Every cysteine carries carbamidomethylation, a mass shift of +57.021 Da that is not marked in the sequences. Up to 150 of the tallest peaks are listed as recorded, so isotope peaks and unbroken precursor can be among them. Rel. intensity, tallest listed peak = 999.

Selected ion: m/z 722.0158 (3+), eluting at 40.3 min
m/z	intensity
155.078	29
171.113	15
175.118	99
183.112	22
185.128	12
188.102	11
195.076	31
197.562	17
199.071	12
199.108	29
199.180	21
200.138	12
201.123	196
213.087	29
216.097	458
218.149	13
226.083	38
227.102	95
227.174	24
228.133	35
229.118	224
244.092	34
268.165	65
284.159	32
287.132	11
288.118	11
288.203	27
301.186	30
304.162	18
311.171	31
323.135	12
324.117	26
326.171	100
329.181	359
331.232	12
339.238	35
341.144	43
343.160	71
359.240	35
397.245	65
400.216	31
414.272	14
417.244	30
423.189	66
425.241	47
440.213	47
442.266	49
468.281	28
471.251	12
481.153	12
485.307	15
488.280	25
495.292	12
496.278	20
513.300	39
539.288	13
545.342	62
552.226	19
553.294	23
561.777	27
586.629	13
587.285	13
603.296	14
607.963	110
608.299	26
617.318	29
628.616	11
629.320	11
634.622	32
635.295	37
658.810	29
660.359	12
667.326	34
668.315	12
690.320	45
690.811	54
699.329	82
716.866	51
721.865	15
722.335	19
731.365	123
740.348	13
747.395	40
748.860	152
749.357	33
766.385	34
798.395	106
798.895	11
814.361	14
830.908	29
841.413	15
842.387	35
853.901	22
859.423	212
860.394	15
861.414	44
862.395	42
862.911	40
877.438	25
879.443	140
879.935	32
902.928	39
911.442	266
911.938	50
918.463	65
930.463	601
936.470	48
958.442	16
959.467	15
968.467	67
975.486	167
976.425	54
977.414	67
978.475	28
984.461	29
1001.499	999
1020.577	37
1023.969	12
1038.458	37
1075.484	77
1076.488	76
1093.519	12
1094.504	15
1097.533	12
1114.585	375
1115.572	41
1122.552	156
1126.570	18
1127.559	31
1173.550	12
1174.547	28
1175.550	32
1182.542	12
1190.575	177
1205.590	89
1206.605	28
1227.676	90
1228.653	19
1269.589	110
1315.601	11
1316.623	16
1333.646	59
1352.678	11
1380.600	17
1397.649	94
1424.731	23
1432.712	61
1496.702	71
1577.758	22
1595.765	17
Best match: VENPEVVQM(ox)FGGNSDKLER
Match confidence: 99%
Mods: oxidation on M9
Error: -0.5 ppm
Intensity explained: 39%
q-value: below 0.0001
Source protein: 1,3-beta-glucan synthase (SMACR_05918, A0A8S9A113)
Residues: 1028-1046
Organism: Sordaria macrospora
Observed mass: 2163.026 Da
Order not fixed by the main ion series: V1-E2, G12-N13
Fragment annotation:
y1: 175.118
y2: 304.162
y3: 417.244
y4: 545.342
y5: 660.359
y6: 747.395
y8: 918.463
y9: 975.486
y10: 1122.552
y10²⁺: 561.777
y11: 1269.589
y11²⁺: 635.295
y12: 1397.649
y12²⁺: 699.329
y13: 1496.702
y13²⁺: 748.860
y14: 1595.765
y14²⁺: 798.395
y15²⁺: 862.911
y16²⁺: 911.442
y16³⁺: 607.963
y17²⁺: 968.467
b2: 229.118
b3: 343.160
b4: 440.213
b6: 668.315
y2-NH3: 287.132
y3-NH3: 400.216
y9-NH3: 958.442
y11-CH4SO: 1205.590
y11-CH4SO²⁺: 603.296
y12-CH4SO: 1333.646
y12-NH3: 1380.600
y12-CH4SO²⁺: 667.326
y12-H2O²⁺: 690.320
y12-NH3²⁺: 690.811
y13-CH4SO: 1432.712
y13-CH4SO²⁺: 716.866
y13-NH3²⁺: 740.348
y14-H2O: 1577.758
y15-H2O²⁺: 853.901
y16-CH4SO²⁺: 879.443
y16-NH3²⁺: 902.928
y17-CH4SO²⁺: 936.470
y17-H2O²⁺: 959.467
y18-H2O²⁺: 1023.969
b4-NH3: 423.189
b5-NH3: 552.226
b8-H2O: 877.438
a2: 201.123
int. ENP-H2O: 323.135
int. PEV: 326.171
int. ENP: 341.144
int. PEVV: 425.241
int. PEVVQ: 553.294
y16³⁺+i: 608.299
y13²⁺+i: 749.357
y14²⁺+i: 798.895
y16²⁺+i: 911.938

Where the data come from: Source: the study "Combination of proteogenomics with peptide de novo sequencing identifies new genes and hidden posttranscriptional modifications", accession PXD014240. Origin (species): Sordaria macrospora. The sample: strain: R19027 (wild type); genotype: wild type; genome: PRJNA391581; material: mycelium; time: 7 days; medium: BMM liquid medium; method: trypsin digestion, pH 8. The proteins had been digested by trypsin.